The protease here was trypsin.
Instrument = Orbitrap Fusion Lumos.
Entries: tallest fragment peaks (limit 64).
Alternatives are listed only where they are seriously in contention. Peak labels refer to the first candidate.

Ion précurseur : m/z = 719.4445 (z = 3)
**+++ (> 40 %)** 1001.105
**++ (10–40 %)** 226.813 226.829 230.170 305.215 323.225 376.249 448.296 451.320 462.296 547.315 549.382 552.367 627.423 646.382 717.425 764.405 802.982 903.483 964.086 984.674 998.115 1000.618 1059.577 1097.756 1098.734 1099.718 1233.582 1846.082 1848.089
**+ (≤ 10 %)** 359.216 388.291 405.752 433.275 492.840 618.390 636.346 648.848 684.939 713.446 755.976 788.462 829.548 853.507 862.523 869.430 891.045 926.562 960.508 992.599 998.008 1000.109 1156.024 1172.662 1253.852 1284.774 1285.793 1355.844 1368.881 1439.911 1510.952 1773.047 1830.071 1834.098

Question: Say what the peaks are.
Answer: b7 at 903.483 | y6(2+) at 627.423 | y2 at 552.367 | b4 at 646.382 | b3 at 547.315 | b11(2+) at 802.982 | b5 at 717.425 | b1 at 376.249 | y3 at 984.674 | b9 at 1059.577 | y1 at 451.320 | y4 at 1097.756 | tag ion at 305.215 | y4(2+) at 549.382 | b8 at 960.508 | y6 at 1253.852 | y12(2+) at 891.045 | b10 at 1172.662 | y3(2+) at 492.840 | y9(2+) at 755.976 | a4 at 618.390 | y7 at 1368.881 | precursor-H2O(3+) at 713.446 | b6 at 788.462 | y8 at 1439.911 | b12(2+) at 853.507 | y11(2+) at 862.523 | y9 at 1510.952 | y7(2+) at 684.939 | b2 at 433.275

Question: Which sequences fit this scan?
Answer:
#1 [TMTpro]-AGNVAADGVIK[TMTpro]TK[TMTpro], probability 99%

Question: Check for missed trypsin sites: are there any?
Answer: 1, on the C-terminal side of K11.